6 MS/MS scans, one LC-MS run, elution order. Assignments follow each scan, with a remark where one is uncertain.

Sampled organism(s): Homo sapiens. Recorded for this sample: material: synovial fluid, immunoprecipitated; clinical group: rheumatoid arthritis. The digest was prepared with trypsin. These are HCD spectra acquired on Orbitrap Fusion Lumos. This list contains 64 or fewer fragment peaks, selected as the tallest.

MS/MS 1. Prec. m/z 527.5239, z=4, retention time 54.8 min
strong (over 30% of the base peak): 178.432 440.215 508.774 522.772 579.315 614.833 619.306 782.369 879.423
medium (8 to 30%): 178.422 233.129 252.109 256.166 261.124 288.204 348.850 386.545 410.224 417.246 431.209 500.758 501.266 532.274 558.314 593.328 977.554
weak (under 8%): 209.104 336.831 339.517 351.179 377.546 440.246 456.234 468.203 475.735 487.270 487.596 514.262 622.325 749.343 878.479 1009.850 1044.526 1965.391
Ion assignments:
* 440.215 = y7^2+
* 879.423 = y7
* 522.772 = b9^2+
* 619.306 = y5
* 614.833 = b11^2+
* 579.315 = b10^2+
* 782.369 = y6
* 386.545 = b10^3+
* 410.224 = b11^3+
* 233.129 = PY-28 internal
* 532.274 = y4
* 431.209 = y7-18^2+
* 252.109 = b2
* 288.204 = y2
* 417.246 = y3
* 261.124 = PY internal
* 348.850 = b9^3+
* 351.179 = b3
* 514.262 = y4-18
* 475.735 = y8^2+
Top hit: [Carbamyl]-AHVDALRTHLAPYSDELR (confidence 80%)

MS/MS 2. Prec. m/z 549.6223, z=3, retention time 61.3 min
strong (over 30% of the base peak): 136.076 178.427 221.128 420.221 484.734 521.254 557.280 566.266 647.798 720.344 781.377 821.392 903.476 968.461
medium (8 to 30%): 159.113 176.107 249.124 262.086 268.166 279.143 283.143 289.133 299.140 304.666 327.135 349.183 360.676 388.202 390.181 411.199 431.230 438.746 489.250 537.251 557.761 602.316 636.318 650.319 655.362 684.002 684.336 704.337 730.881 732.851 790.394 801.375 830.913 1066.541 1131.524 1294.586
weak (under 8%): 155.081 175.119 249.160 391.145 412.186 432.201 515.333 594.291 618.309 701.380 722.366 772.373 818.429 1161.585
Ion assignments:
* 159.113 = a2
* 730.881 = y12^2+
* 283.143 = b3-18
* 801.375 = b8
* 557.761 = b10-18^2+
* 175.119 = y1
* 722.366 = y12-17^2+
* 515.333 = y4
* 1161.585 = y9
Top hit: SVNGKEDAIW[Dioxidation]NLLR (confidence 40%)

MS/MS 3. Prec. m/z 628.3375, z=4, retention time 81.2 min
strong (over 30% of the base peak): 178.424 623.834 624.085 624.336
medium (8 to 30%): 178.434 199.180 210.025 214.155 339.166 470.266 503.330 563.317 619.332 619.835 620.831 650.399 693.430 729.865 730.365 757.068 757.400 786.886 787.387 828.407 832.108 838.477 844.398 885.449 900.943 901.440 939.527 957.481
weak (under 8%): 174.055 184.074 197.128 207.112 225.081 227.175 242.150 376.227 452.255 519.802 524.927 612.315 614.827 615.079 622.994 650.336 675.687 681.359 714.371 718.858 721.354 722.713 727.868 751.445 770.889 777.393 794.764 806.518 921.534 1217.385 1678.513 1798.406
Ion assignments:
* 624.085 = prec-17^4+
* 624.336 = prec-17^4+ isotope
* 623.834 = prec-18^4+
* 620.831 = y11^2+
* 563.317 = y10^2+
* 757.400 = y19^3+ isotope
* 939.527 = y8
* 838.477 = y7
* 199.180 = LL-28 internal
* 470.266 = y8^2+
* 650.399 = y5
* 844.398 = y14^2+
* 214.155 = a2
* 757.068 = y19^3+
* 339.166 = b3-17
* 730.365 = y12^2+ isotope
* 901.440 = y15^2+ isotope
* 787.387 = y13^2+ isotope
* 693.430 = b6-17
* 729.865 = y12^2+
* 786.886 = y13^2+
* 503.330 = y4
* 957.481 = y16^2+
* 900.943 = y15^2+
* 227.175 = LL internal
* 242.150 = b2
* 794.764 = y20^3+
* 751.445 = y6
* 681.359 = y17^3+
* 806.518 = b7-17
* 921.534 = b8-17
* 727.868 = b12-18^2+
* 519.802 = y9^2+
* 721.354 = y12-17^2+
* 452.255 = b4-17
* 376.227 = y6^2+
* 612.315 = y11-17^2+
* 524.927 = y13^3+
Top hit: QLNLKLLDNW[Dioxidation]DSVTSTFSKLR (confidence 90%)
Modifications: dioxidation on W10; Monoisotopic mass: 2509.3177 Da; Taxon: Homo sapiens

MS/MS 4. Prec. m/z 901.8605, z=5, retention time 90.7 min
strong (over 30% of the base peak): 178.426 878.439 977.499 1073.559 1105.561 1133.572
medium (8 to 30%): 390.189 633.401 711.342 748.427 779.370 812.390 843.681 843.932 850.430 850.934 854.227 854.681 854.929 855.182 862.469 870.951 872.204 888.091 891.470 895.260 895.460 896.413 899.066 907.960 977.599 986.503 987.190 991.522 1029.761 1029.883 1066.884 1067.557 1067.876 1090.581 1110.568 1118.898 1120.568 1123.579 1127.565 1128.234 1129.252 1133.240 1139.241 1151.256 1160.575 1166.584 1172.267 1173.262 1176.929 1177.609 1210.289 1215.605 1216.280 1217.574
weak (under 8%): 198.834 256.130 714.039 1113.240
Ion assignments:
* 977.499 = y8
* 878.439 = b8
* 1105.561 = b30^3+
* 1073.559 = y9-17
* 991.522 = b9
* 1139.241 = b31^3+
* 1172.267 = y31^3+
* 862.469 = y7
* 1120.568 = b10
* 748.427 = y6
* 779.370 = b7
* 1090.581 = y9
* 633.401 = y5
* 390.189 = b7^2+
* 1176.929 = b32^3+
* 1129.252 = y30^3+
Top hit: LGEHNIDVLEGNE[Methyl]QFINAAKIITHPNFNGNTLDNDIM[Oxidation]LIK (confidence 20%); alternatively LGEHNIDVLEGNEQFINAAK[Methyl]IITHPNFNGNTLDNDIM[Oxidation]LIK (confidence 15%)
The peaks do not settle the modification site.

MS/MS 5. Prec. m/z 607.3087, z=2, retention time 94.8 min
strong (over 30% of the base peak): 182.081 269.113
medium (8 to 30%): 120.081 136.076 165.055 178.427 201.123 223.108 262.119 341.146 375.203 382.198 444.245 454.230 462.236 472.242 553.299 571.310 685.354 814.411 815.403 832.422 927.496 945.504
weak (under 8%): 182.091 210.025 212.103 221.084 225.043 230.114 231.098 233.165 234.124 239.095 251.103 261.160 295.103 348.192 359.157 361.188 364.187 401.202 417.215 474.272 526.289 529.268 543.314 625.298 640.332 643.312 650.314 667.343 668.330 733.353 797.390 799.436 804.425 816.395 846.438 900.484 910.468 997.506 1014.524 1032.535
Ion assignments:
* 269.113 = y2
* 182.081 = y1
* 375.203 = NFL internal
* 136.076 = immonium Y
* 832.422 = b8
* 472.242 = b5
* 262.119 = NF internal
* 553.299 = b6-18
* 814.411 = b8-18
* 815.403 = b8-17
* 454.230 = b5-18
* 341.146 = b4-18
* 571.310 = b6
* 685.354 = b7
* 120.081 = immonium F
* 927.496 = b9-18
* 462.236 = NFLS internal
* 945.504 = b9
* 382.198 = y3
* 201.123 = LS internal
* 444.245 = a5
* 361.188 = VNF internal
* 359.157 = b4
* 234.124 = NF-28 internal
* 251.103 = y2-18
* 668.330 = b7-17
* 230.114 = b3
* 543.314 = a6
* 1014.524 = b10-18
* 233.165 = FL-28 internal
* 667.343 = b7-18
* 643.312 = y5
* 1032.535 = b10
* 261.160 = FL internal
* 529.268 = y4
* 348.192 = FLS internal
* 231.098 = TE internal
* 474.272 = LVNF internal
* 212.103 = b3-18
* 625.298 = y5-18
* 364.187 = y3-18
* 804.425 = a8
* 401.202 = GTEL internal
Top hit: AGTELVNFLSY (confidence 99%)
Modifications: none; Monoisotopic mass: 1212.6027 Da; Taxon: Homo sapiens

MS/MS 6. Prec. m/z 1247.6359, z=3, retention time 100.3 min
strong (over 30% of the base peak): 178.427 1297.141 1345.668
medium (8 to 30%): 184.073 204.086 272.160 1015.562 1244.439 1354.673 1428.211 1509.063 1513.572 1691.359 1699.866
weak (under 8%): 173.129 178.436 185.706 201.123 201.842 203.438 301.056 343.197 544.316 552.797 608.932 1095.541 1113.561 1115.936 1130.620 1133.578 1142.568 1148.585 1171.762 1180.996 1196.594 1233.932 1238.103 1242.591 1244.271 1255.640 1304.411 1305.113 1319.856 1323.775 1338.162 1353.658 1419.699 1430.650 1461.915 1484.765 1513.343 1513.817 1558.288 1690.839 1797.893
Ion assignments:
* 1345.668 = y24-18^2+
* 1297.141 = y23-18^2+
* 1691.359 = y30-17^2+
* 272.160 = b3
* 1354.673 = y24^2+
* 1428.211 = y25^2+
* 1015.562 = b10-18
* 1699.866 = y30^2+
* 1558.288 = y27^2+
* 1130.620 = b11
* 201.123 = b2
* 1797.893 = y16
* 1419.699 = y25-17^2+
* 1148.585 = y20^2+
* 343.197 = b4
* 1196.594 = y9
* 1484.765 = y26^2+
* 1690.839 = y30-18^2+
* 173.129 = a2
* 544.316 = PSVFI internal
Top hit: TVAAPSVFIFPP[Oxidation]SDEQLKSGTASVVC[Carbamidomethyl]LLNNFYPR (confidence 25%); alternatively TVAAPSVFIFP[Oxidation]PSDEQLKSGTASVVC[Carbamidomethyl]LLNNFYPR (confidence 15%)
The peaks do not settle the modification site.